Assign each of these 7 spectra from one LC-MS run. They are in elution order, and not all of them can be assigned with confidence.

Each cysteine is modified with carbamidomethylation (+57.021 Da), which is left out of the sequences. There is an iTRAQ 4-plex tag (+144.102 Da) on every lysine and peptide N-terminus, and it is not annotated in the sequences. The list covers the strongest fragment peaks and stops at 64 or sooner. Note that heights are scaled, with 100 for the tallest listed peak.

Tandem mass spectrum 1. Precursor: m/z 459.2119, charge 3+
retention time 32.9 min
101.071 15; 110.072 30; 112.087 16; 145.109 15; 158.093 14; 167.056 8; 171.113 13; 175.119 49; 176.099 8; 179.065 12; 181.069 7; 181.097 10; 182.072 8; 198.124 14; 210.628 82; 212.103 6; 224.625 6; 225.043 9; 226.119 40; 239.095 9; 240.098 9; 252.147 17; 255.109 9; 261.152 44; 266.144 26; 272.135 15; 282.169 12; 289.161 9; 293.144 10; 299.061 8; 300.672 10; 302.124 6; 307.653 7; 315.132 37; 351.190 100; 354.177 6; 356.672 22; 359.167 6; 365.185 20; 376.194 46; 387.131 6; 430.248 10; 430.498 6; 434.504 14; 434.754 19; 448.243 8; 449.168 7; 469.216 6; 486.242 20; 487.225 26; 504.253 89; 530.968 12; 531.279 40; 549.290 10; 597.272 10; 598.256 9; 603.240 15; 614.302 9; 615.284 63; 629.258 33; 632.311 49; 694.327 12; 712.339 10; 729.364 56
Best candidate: HS[Phospho]PTPQQSNR
ID confidence: confident, 99%
Theoretical neutral mass: 1374.6163 Da
Precursor error: -1.8 ppm
Fragment ions: [(351.190, "b2-H3PO4"), (504.253, "y4"), (615.284, "y5-NH3"), (729.364, "y6"), (632.311, "y5"), (175.119, "y1"), (376.194, "y3"), (226.119, "int PQ"), (315.132, "b4-H2O++"), (629.258, "b4-H2O"), (110.072, "H immonium"), (487.225, "y4-NH3"), (356.672, "y6-NH3++"), (486.242, "y4-H2O"), (365.185, "y6++"), (112.087, "R-NH3 immonium"), (145.109, "whole tag"), (272.135, "y2-NH3"), (101.071, "Q immonium"), (198.124, "int PQ-CO"), (158.093, "y1-NH3"), (282.169, "b1"), (712.339, "y6-NH3"), (549.290, "b4-H3PO4"), (289.161, "y2"), (614.302, "y5-H2O"), (176.099, "b2-H3PO4++"), (448.243, "b3-H3PO4"), (307.653, "y5-H2O++"), (449.168, "b2"), (359.167, "y3-NH3"), (224.625, "b3-H3PO4++"), (354.177, "int PQQ")]

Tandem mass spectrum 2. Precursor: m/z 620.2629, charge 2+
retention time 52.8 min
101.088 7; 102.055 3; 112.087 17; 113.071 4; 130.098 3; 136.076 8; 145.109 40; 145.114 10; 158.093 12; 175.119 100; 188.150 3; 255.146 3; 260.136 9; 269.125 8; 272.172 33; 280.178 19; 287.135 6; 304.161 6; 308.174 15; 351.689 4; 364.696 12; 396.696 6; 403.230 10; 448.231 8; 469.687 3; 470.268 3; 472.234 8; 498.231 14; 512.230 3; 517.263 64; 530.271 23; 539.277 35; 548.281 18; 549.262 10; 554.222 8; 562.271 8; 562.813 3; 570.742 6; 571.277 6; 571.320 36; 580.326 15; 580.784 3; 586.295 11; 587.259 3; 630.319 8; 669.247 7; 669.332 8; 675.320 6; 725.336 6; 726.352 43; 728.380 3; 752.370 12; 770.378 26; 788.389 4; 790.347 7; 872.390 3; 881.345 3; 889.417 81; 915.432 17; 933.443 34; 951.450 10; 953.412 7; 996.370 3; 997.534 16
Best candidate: YGM[Oxidation]GTS[Phospho]VER
ID confidence: possible, 50%
Lower-ranked matches: YGM[Oxidation]GT[Phospho]SVER (possible, 45%)
Fragment ions, assuming the first: [(175.119, "y1"), (145.109, "whole tag"), (280.178, "a1"), (112.087, "R-NH3 immonium"), (308.174, "b1"), (158.093, "y1-NH3"), (403.230, "y3"), (136.076, "Y immonium"), (630.319, "y6-H3PO4"), (448.231, "b3-CH4SO"), (304.161, "y2"), (287.135, "y2-NH3"), (571.277, "precursor-H3PO4++"), (102.055, "E immonium"), (512.230, "b3")]

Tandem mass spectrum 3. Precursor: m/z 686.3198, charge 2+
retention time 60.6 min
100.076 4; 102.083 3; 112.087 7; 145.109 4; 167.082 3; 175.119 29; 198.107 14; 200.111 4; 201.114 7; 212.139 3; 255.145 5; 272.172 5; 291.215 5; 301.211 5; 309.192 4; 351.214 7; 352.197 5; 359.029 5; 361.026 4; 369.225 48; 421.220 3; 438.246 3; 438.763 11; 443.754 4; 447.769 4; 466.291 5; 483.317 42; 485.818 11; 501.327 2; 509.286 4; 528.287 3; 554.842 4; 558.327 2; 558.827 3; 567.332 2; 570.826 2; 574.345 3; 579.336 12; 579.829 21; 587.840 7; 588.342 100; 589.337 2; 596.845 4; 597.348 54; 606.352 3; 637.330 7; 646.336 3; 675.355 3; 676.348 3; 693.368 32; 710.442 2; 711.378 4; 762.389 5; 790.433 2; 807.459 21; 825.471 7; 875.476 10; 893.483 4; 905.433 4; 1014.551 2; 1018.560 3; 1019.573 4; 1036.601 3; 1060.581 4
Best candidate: RLS[Phospho]PSAS[Phospho]PPR
ID confidence: probable, 85%
Lower-ranked matches: RLS[Phospho]PS[Phospho]ASPPR (unlikely, 10%)
Theoretical neutral mass: 1370.6231 Da
Precursor error: +1.4 ppm
Fragment ions, assuming the first: [(369.225, "y3"), (483.317, "b3-H3PO4"), (693.368, "y7-H3PO4"), (175.119, "y1"), (351.214, "y3-H2O"), (637.330, "precursor-H3PO4++"), (112.087, "R-NH3 immonium"), (301.211, "b1"), (255.145, "y2-NH3"), (352.197, "y3-NH3"), (272.172, "y2"), (905.433, "b7-H3PO4"), (145.109, "whole tag"), (509.286, "y5-H3PO4"), (438.246, "y4-H3PO4")]

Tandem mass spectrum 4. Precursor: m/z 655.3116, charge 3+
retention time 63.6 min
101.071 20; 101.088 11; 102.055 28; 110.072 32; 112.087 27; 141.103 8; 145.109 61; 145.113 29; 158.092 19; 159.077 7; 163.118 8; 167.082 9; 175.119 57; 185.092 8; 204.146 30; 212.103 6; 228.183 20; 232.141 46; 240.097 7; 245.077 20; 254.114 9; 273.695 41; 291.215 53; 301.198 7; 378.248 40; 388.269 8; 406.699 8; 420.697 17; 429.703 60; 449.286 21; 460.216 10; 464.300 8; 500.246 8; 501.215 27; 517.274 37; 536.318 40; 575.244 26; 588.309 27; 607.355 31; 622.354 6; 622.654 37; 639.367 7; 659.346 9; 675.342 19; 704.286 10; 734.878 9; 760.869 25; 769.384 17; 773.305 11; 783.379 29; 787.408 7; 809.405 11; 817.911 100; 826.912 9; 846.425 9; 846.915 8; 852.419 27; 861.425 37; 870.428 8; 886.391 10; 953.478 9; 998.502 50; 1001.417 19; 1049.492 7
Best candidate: SPS[Phospho]WQRPNQAAPSTGR
ID confidence: likely, 75%
Lower-ranked matches: S[Phospho]PSWQRPNQAAPSTGR (unlikely, 20%)
Fragment ions, assuming the first: [(817.911, "b14-H3PO4++"), (145.109, "whole tag"), (175.119, "y1"), (998.502, "y10"), (232.141, "b1"), (622.654, "precursor-H3PO4+++"), (517.274, "y5"), (204.146, "a1"), (588.309, "y6"), (112.087, "R-NH3 immonium"), (101.071, "Q immonium"), (675.342, "b11-H3PO4++"), (158.092, "y1-NH3"), (659.346, "y7"), (734.878, "y13++"), (846.425, "b15-H3PO4++"), (500.246, "y5-NH3"), (301.198, "a2"), (787.408, "y8")]

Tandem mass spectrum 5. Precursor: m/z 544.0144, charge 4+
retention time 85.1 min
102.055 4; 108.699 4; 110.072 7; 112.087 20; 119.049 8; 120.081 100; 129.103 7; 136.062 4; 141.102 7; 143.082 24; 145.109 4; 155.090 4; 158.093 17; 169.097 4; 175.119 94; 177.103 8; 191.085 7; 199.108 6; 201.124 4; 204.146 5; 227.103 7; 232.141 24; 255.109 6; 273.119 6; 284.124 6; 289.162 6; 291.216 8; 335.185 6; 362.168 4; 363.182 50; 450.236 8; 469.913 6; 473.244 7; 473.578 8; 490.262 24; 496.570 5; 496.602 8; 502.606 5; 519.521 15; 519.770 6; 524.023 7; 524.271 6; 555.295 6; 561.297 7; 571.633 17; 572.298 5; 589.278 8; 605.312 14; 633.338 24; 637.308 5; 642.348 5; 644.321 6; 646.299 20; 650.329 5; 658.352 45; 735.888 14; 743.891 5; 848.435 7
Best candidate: SMPEGFGVSRRS[Phospho]PASIDR
ID confidence: probable, 85%
Lower-ranked matches: SMPEGFGVS[Phospho]RRSPASIDR (unlikely, 15%)
Theoretical neutral mass: 2172.0269 Da
Precursor error: +0.7 ppm
Fragment ions, assuming the first: [(120.081, "F immonium"), (175.119, "y1"), (363.182, "b2"), (658.352, "y6"), (232.141, "b1"), (490.262, "y4"), (112.087, "R-NH3 immonium"), (646.299, "b5"), (158.093, "y1-NH3"), (519.521, "precursor-H3PO4++++"), (589.278, "b4"), (450.236, "b11+++"), (227.103, "int PE"), (141.102, "int PA-CO"), (561.297, "y5"), (284.124, "int PEG"), (273.119, "y2-NH3"), (199.108, "int PE-CO"), (519.770, "precursor-H3PO4++++ isotope"), (335.185, "a2"), (204.146, "a1"), (743.891, "y14-H3PO4++"), (169.097, "int PA"), (102.055, "E immonium"), (201.124, "int SI"), (145.109, "whole tag")]

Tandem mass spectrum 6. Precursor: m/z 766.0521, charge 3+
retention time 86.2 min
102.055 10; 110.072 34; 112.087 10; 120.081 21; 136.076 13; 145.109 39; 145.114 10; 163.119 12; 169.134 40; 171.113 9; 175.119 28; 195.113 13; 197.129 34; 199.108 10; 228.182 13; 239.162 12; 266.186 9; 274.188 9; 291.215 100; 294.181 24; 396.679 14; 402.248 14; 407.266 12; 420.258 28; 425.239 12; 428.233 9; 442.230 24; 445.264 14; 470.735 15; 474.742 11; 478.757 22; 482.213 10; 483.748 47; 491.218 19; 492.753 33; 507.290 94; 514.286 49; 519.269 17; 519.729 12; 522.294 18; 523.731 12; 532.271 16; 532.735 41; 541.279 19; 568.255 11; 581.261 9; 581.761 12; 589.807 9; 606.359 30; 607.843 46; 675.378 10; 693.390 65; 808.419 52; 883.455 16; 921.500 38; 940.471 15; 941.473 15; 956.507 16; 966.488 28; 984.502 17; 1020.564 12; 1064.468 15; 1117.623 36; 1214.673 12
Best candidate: SGRS[Phospho]PTGNTPPVIDSVSEK
ID confidence: probable, 90%
Lower-ranked matches: SGRSPT[Phospho]GNTPPVIDSVSEK (unlikely, 10%)
Theoretical neutral mass: 2295.1351 Da
Precursor error: -0.3 ppm
Fragment ions, assuming the first: [(291.215, "y1"), (507.290, "y3"), (693.390, "y5"), (808.419, "y6"), (514.286, "b4-H3PO4"), (607.843, "y10++"), (532.735, "b9-H2O++"), (169.134, "int PV-CO"), (145.109, "whole tag"), (921.500, "y7"), (1117.623, "y9"), (197.129, "int PV"), (492.753, "b9-H3PO4++"), (606.359, "y4"), (420.258, "y2"), (442.230, "b8-H3PO4++"), (294.181, "int PPV"), (491.218, "b8++"), (541.279, "b10-H3PO4++"), (522.294, "int PPVID"), (984.502, "b9-H3PO4"), (883.455, "b8-H3PO4"), (1064.468, "b9-H2O"), (445.264, "b3"), (402.248, "y2-H2O"), (396.679, "b6-H2O++"), (195.113, "int PP"), (1214.673, "y10"), (1020.564, "y8"), (407.266, "int PPVI"), (581.761, "b10-H2O++ isotope"), (425.239, "int PVID"), (482.213, "b8-H2O++"), (102.055, "E immonium"), (112.087, "R-NH3 immonium"), (199.108, "int PT"), (675.378, "y5-H2O"), (589.807, "b11-H3PO4++"), (581.261, "b10-H2O++"), (171.113, "int PT-CO"), (274.188, "y1-NH3"), (428.233, "b3-NH3")]

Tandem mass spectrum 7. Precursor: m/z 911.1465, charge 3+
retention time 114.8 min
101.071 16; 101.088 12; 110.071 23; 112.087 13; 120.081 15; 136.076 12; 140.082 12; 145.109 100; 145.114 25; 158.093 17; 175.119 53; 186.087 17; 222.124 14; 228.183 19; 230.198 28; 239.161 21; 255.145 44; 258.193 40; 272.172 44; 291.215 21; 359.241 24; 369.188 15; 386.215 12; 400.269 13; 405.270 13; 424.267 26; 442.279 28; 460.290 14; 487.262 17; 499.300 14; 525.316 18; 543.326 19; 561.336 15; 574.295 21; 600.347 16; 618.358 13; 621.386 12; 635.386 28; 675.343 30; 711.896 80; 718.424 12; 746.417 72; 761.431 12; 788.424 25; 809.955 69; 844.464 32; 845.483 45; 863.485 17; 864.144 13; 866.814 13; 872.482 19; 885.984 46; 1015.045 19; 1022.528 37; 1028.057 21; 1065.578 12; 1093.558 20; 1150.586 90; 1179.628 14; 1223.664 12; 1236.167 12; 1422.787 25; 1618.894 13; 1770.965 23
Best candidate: LTTTGQVTS[Phospho]PVKGASFITSTNPR
ID confidence: confident, 98%
Theoretical neutral mass: 2730.4197 Da
Precursor error: -0.7 ppm
Fragment ions: [(145.109, "whole tag"), (1150.586, "y11"), (711.896, "y12++"), (746.417, "b6"), (809.955, "y14++"), (175.119, "y1"), (845.483, "b7"), (272.172, "y2"), (255.145, "y2-NH3"), (258.193, "b1"), (1022.528, "y9"), (844.464, "y15-H3PO4++"), (675.343, "y6"), (230.198, "a1"), (442.279, "b3-H2O"), (788.424, "y7"), (1422.787, "y12"), (359.241, "b2"), (574.295, "y5"), (1093.558, "y10"), (543.326, "b4-H2O"), (487.262, "y4"), (186.087, "int GQ"), (158.093, "y1-NH3"), (600.347, "b5-H2O"), (101.071, "Q immonium"), (369.188, "y3-NH3"), (561.336, "b4"), (120.081, "F immonium"), (460.290, "b3"), (112.087, "R-NH3 immonium"), (618.358, "b5"), (1618.894, "y14"), (386.215, "y3"), (718.424, "a6"), (761.431, "y13++")]

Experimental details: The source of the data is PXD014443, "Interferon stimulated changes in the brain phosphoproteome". Origin (species): Mus musculus. Sample details: material: primary astrocytes; extract: singly phosphorylated peptides; fraction: 2. For digestion, trypsin was used. Run on Q Exactive.